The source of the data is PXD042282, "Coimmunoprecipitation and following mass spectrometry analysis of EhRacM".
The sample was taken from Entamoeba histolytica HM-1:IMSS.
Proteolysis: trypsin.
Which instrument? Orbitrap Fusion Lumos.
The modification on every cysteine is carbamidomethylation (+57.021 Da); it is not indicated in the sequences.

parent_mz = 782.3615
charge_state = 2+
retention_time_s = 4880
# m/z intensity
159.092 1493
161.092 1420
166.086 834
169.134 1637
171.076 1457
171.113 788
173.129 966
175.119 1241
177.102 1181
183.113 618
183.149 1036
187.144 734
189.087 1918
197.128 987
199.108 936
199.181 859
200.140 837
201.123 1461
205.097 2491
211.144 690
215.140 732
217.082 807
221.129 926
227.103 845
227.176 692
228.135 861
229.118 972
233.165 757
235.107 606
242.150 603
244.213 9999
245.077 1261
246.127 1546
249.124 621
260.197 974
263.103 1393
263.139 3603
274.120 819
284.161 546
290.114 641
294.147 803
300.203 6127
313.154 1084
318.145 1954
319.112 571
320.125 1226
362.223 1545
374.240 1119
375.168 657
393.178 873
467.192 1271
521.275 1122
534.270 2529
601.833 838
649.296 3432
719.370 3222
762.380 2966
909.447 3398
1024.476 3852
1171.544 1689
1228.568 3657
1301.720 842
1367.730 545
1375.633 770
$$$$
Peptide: STFGFDFLDCNIK (secure)
Precursor error: +0.6 ppm | Protein: GDP-Man:Man(3)GlcNAc(2)-PP-Dol alpha-1,2-mannosyltransferase (EHI_093950, C4LYI6) | Protein positions: 83-95 | Taxon: Entamoeba histolytica | Residues the ladder does not order: S1-T2, I12-K13
Matched peaks: [(1024.476, "y8"), (1228.568, "y10"), (649.296, "y5"), (909.447, "y7"), (762.380, "y6"), (534.270, "y4"), (318.145, "b3-H2O"), (189.087, "b2"), (1171.544, "y9"), (171.076, "b2-H2O"), (161.092, "a2"), (467.192, "internal-FGFD"), (320.125, "internal-GFD"), (374.240, "y3"), (260.197, "y2"), (393.178, "b4"), (1375.633, "y11"), (375.168, "b4-H2O")]